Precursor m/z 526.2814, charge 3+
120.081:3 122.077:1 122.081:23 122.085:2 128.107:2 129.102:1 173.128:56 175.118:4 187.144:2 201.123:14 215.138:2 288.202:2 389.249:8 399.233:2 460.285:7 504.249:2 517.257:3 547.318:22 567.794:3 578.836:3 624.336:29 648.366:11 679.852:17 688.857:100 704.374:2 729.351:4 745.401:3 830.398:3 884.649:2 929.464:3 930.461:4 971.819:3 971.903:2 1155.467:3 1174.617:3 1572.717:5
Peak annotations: {"y1 +R": 175.118, "y2 +L": 288.202, "y3 +T": 389.249, "y4 +A": 460.285, "y5 +S": 547.318, "y6 +T": 648.366, "y10^2": 567.794, "y11^2 +L": 624.336, "y12^2 +E": 688.857, "y13^2 +L": 745.401, "b2 +SL": 201.123, "b8": 929.464, "y12-H2O^2": 679.852, "a2": 173.128, "TL-CO internal": 187.144, "TL internal": 215.138, "ELR internal": 399.233}
Putative IDs:
1. SLELRSNETSATLR [0.99]
Chemical formula: C64H113N21O25
Theoretical neutral mass: 1575.8216 Da
Error: +0.5 ppm
Intensity explained: 80%
Bonds covered: 10 of 13
From protein: Intraflagellar transport protein IFT80 (SS50377_10892, V6M610)
Position in protein: 426-439
Protein's organism: Spironucleus salmonicida
Precursor neutral mass: 1575.822 Da
Residues the ladder does not order: R5-E8

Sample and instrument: Sampled organism(s): Spironucleus salmonicida. Recorded for this sample: extract: native anti-HA co-immunoprecipitation eluate. Protease for the digest: trypsin. The peptides were measured on Orbitrap Fusion Lumos.